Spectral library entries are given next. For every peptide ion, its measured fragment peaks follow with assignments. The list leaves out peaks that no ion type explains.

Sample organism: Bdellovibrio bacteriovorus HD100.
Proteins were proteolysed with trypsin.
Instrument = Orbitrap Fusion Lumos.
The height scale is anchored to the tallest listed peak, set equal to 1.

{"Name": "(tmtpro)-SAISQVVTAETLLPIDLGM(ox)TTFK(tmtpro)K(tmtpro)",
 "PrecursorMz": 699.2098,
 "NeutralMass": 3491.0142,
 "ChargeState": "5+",
 "mass_to_charge": [211.143, 216.097, 284.123, 302.134, 305.214, 326.170, 439.255, 442.311, 451.319, 463.282, 515.848, 566.371, 576.366, 616.895, 625.699, 663.397, 681.425, 718.926, 743.469, 773.445, 775.464, 791.456, 800.980, 832.979, 889.520, 890.525, 906.048, 906.548, 938.048, 938.549, 989.595, 1030.679, 1090.639, 1131.744],
 "intensity": [0.09, 0.15, 0.10, 0.22, 0.13, 0.52, 0.12, 0.19, 0.74, 0.50, 0.26, 0.42, 0.82, 0.37, 0.28, 0.28, 0.20, 0.28, 0.10, 0.15, 0.21, 1.00, 0.15, 0.29, 0.08, 0.45, 0.42, 0.58, 0.52, 0.71, 0.30, 0.06, 0.05, 0.07],
 "ion": ["LP internal", "SQ internal", "TAE-H2O internal", "TAE internal", "cleaved tag", "PID internal", "LPID internal", "y2++", "y1+", "b2+", "y3++", "y4++", "b3+", "y5++", "y11+++", "b4+", "TFK(tmtpro) internal", "y7++", "y8-CH4SO++", "b5-H2O+", "y8++", "b5+", "y9-CH4SO++", "y9++", "y10++", "b6+", "y11-CH4SO++", "y11-CH4SO++ iso1", "y11++", "y11++ iso1", "b7+", "y3+", "b8+", "y4+"]}
ID confidence: 0.99